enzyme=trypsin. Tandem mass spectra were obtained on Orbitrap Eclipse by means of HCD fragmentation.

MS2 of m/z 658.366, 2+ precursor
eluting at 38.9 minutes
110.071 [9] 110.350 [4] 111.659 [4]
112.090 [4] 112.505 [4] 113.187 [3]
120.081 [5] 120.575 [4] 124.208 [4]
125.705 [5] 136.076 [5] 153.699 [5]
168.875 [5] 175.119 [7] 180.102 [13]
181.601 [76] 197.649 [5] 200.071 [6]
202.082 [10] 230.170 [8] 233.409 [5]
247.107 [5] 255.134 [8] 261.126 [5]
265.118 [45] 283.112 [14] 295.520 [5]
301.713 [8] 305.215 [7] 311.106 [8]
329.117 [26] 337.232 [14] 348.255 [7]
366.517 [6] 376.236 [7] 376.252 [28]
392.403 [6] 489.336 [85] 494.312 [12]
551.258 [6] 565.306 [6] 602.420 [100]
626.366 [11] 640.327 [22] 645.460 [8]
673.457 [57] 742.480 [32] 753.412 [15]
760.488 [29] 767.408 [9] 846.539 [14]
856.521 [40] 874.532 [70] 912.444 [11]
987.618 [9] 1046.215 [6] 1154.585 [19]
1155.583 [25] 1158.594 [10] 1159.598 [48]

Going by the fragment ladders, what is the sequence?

The precursor ion (m/z 658.366, charge 2+) has a neutral mass of 1314.717 Da.

The b series goes from the N-terminus, and its starting value is a proton (1.007):
b1 376.252: +375.245 = A with the terminal +304.21
b2 489.336: +113.084 = L/I
b3 602.420: +113.084 = L/I
b4 673.457: +71.037 = A
b5 760.488: +87.031 = S
b6 874.532: +114.044 = N
b7 987.618: +113.086 = L/I
(MH+ - H2O) less the final b ion: 310.10 = a gap that may be M(+15.99) + Y (this step gives no order)

These steps get as far as [+304.2071]-ALLASNL<310.10>, leaving the gaps open. L stands for leucine or isoleucine, which have the same mass.

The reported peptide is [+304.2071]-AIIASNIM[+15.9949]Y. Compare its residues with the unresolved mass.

The gap of 310.10 is M[+15.9949]Y, calculated 310.099.
Calculated mass 1314.718 Da; observed 1314.717 Da.

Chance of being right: 0.99
Fragment ions: imm(Y) (136.076); int. SN (202.082); int. IM[+15.9949] (261.126); y2-CH4SO (265.118); cleaved tag (305.215); y2-H2O (311.106); y2 (329.117); a1 (348.255); b1 (376.252); b2 (489.336); b3 (602.420); parent-CH4SO^2 (626.366); a4 (645.460); b4 (673.457); b5-H2O (742.480); b5 (760.488); a6 (846.539); b6-H2O (856.521); b6 (874.532); b7 (987.618)